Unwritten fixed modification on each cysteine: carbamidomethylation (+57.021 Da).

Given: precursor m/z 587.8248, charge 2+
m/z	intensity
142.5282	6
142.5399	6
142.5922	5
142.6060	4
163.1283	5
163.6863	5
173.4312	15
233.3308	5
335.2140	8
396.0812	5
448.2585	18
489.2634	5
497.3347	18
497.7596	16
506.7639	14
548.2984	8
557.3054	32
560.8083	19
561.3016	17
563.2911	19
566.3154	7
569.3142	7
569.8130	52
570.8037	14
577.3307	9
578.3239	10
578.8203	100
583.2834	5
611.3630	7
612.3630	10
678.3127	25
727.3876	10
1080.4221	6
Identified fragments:
m/z 335.21: y(3) +GPR(+6)
m/z 497.33: y(4) +R(+6)
m/z 612.36: y(5) +D
m/z 727.39: y(6) +D
m/z 506.76: y(9)²⁺ +GLD
m/z 448.26: b(4)
m/z 563.29: b(5) +D
m/z 678.31: b(6) +D
m/z 497.76: b(9)²⁺ +R(+6)GP
m/z 163.13: y(1)-H2O
m/z 578.82: p-H2O²⁺
Candidate sequences:
- R(+6)GLDDDR(+6)GPR(+6) | 99%
Modifications: a heavy SILAC label on R1, a heavy SILAC label on R7 and a heavy SILAC label on R10 | Chemical formula: C27[13C]18H77N19O17 | Backbone bonds with an ion: 6 of 9 | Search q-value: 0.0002 | From protein: Eukaryotic translation initiation factor 3 subunit A (EIF3A, Q14152) | Species: Homo sapiens

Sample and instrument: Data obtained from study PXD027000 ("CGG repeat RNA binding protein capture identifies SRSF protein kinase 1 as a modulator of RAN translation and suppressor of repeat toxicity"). The sample was sourced from Homo sapiens. The sample: strain: HEK293T; material: cells; extract: FLAG pull-down of PP7-tagged RNA. Digest: trypsin. Tandem mass spectra were obtained on Orbitrap Fusion by means of HCD fragmentation.